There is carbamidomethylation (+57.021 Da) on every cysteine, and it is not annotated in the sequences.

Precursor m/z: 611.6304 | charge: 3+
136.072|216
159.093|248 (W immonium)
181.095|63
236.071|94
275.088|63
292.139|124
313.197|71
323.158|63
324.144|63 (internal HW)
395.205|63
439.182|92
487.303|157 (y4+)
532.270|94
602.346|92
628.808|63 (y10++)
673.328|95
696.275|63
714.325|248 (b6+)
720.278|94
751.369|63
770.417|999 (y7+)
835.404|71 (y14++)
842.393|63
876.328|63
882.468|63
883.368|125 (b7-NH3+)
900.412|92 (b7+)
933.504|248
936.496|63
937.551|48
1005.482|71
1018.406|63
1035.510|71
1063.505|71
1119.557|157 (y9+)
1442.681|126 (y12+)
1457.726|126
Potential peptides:
* YQVADHWYPADLQAR (99%)
Calculated mass: 1831.8642 Da | Share of listed intensity explained: 51% | Cleavages seen: 7 of 14 | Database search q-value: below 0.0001 | Protein match: Glutathione S-transferase theta-2 (Gstt2, Q61133) | Residues: 78-92 | Measured neutral mass: 1831.869 Da

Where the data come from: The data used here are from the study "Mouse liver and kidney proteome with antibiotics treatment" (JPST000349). Origin (species): Mus musculus. The sample: material: kidney. Enzymatic digestion was performed using trypsin. The measurements were made on TripleTOF 5600.